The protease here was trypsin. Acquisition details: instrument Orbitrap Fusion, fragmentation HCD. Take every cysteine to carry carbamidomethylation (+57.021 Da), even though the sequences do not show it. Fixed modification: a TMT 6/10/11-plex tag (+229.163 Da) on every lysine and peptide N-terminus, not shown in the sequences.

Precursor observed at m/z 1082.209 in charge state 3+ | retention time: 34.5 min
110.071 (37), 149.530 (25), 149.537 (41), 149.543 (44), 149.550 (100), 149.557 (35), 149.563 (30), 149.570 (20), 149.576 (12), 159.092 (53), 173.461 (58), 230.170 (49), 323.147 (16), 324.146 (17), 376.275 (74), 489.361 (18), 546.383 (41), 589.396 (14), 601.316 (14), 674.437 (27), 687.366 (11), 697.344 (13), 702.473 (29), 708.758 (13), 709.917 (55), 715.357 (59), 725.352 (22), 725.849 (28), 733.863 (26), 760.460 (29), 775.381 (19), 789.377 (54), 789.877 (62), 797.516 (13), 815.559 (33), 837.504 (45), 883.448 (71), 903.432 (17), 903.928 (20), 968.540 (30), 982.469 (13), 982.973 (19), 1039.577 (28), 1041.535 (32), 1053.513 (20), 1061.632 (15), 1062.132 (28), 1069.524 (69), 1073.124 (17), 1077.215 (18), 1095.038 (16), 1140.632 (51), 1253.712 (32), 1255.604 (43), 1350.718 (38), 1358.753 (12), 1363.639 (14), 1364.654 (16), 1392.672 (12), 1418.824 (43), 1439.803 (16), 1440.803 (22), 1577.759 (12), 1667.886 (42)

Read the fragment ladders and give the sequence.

The precursor at m/z 1082.209 with charge 3+ has a neutral mass of 3243.605 Da.

y series | from C-terminus | start H2O + H+ (19.018):
y1 376.275: +357.257 = K(+229.16)
y2 489.361: +113.086 = L/I
y3 546.383: +57.022 = G
y4 674.437: +128.054 = Q
y5 837.504: +163.067 = Y
y6 968.540: +131.036 = M
y7 1039.577: +71.037 = A
y8 1140.632: +101.055 = T
y9 1253.712: +113.080 = L/I
y10 1439.803: +186.091 = W
y12 1667.886: +228.083 = perhaps M + P, or N + N (order unknown)
Gap from the last y ion to MH+: 1576.73 = a gap, left open

b series, read from the N-terminus, beginning at a proton (1.007):
b? 601.316: +600.309 = a gap, left open
b? 715.357: +114.041 = N
b? 883.448: +168.091 = perhaps A + P (order unknown)
b? 1069.524: +186.076 = W
b? 1255.604: +186.080 = W
b? 1392.672: +137.068 = H
b? 1577.759: +185.087 = perhaps A + N, or G + Q (order unknown)

What the steps support is <gap 600.309>N<gap 168.091>WWH<gap 185.087><gap 228.083>WLTAMYQGLK; they leave the rest open. Read L as L or I.

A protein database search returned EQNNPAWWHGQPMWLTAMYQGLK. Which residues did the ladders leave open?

[+229.1629]-EQN weighs 600.307, for the gap of 600.309.
PA weighs 168.090, for the gap of 168.091.
GQ weighs 185.080, for the gap of 185.087.
PM weighs 228.093, for the gap of 228.083.
Calculated mass 3243.615 Da; observed 3243.605 Da.

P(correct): 99%
Peak assignments:
ion	m/z
y1	376.275
b6	883.448
b7	1069.524
b11++ isotope	789.877
b4	715.357
b11++	789.377
Imm-W	159.092
y8	1140.632
tag ion	230.170
y5	837.504
b8	1255.604
y12	1667.886
y3	546.383
Imm-H	110.071
y9	1253.712
a7	1041.535
y6	968.540
b10++ isotope	725.849
y7	1039.577
y4	674.437
y10 isotope	1440.803
b10++	725.352
b13++ isotope	903.928
y2	489.361
int(WH)	324.146
b13++	903.432
y10	1439.803
int(HGQ)	323.147
b3	601.316
b4-H2O	697.344
b11	1577.759
b9	1392.672
a4	687.366